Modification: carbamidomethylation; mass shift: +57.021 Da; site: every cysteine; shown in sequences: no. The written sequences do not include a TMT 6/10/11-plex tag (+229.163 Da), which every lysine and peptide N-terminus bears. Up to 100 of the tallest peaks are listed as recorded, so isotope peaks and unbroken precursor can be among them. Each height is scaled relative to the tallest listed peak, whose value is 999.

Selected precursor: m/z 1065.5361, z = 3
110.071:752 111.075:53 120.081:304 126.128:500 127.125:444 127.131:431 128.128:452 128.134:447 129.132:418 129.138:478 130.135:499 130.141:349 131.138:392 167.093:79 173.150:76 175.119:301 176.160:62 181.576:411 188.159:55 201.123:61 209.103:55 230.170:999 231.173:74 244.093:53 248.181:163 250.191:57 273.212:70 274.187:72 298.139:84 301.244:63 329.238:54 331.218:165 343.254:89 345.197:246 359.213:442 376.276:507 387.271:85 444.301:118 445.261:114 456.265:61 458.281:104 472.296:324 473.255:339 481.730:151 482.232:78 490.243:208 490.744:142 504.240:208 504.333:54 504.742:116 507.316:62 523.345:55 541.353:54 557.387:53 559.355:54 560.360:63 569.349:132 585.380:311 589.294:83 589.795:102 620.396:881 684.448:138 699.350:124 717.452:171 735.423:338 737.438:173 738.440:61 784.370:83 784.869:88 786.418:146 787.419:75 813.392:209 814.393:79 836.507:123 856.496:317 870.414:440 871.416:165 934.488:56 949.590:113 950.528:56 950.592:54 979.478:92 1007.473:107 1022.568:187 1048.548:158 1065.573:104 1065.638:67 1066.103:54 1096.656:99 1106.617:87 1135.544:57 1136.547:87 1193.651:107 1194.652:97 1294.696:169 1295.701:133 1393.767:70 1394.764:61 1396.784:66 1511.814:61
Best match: DQPENGHLGFQDSFVTSGVFSVTELVR - almost certain, 99%
Molecular formula: C139[13C]4H217N36[15N]O46
Mass error: -0.6 ppm
Intensity explained: 56%
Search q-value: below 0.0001
Protein's organism: Mus musculus
Residues whose order the peaks leave open: P3-E4, L8-G9, F10-D12, S13-F14, G18-V19, F20-E24
Fragment annotation:
  230.170 cleaved tag
  110.071 H immonium
  126.128 tag reporter
  130.135 tag reporter
  129.138 tag reporter
  128.128 tag reporter
  128.134 tag reporter
  127.125 tag reporter
  870.414 b6
  127.131 tag reporter
  129.132 tag reporter
  131.138 tag reporter
  130.141 tag reporter
  473.255 b2
  120.081 F immonium
  175.119 y1
  345.197 b1
  813.392 b5
  504.240 b7^2+
  1294.696 y12
  871.416 b6 M+1
  1295.701 y12 M+1
  699.350 b4
  504.742 b7^2+ M+1
  445.261 a2
  1007.473 b7
  1193.651 y11
  589.795 b9^2+ M+1
  1194.652 y11 M+1
  979.478 a7
  784.869 b12^2+ M+1
  1106.617 y10
  387.271 y3
  589.294 b9^2+
  784.370 b12^2+
  814.393 b5 M+1
  231.173 cleaved tag M+1
  274.187 y2
  1393.767 y13
  1394.764 y13 M+1
  950.528 y8
  111.075 H immonium M+1

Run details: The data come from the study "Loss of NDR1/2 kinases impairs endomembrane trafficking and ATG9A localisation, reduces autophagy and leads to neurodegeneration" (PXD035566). The sample comes from Mus musculus. Sample details: strain: C57BL/6J background; material: hippocampus; time: postnatal day 20; extract: total proteome (phospho-enrichment flow-through), high-pH reversed-phase fraction; tmt mix: 5 control and 5 Ndr1/2 double knockout hippocampi; fraction: high-pH fraction 4. Peptides were produced with trypsin as the protease. Fragmentation by HCD; spectra measured on Orbitrap Eclipse.